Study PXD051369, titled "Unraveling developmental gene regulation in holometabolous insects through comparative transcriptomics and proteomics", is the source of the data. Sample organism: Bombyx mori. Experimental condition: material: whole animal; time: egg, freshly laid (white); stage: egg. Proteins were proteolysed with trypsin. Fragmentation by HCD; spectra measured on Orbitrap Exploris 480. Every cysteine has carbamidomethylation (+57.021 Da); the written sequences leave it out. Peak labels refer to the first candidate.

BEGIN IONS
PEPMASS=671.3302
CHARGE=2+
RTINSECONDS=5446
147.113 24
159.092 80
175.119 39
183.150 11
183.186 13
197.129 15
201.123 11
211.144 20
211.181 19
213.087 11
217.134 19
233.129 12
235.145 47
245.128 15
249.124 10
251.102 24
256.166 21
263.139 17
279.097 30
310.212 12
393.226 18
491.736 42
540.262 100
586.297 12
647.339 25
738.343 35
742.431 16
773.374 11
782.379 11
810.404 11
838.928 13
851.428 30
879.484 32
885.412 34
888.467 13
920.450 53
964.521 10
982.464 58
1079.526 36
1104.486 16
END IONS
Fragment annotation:
  540.262 y9^2
  982.464 y8
  235.145 a2
  491.736 y8^2
  175.119 y1
  1079.526 y9
  738.343 y6
  885.412 y7
  393.226 y3
  263.139 b2
  245.128 b2-H2O
  197.129 int. VP
  249.124 int. FT
What it could be:
1. YVPPFTEDAFR, probability 0.99
PTMs: none
Formula: C64H88N14O18
Theoretical neutral mass: 1340.6401 Da
Share of listed intensity explained: 45%
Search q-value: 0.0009
Protein: Ferrochelatase (A0A8R2LY39)
Order taken from the database: Y1-V2, T6-D8, A9-F10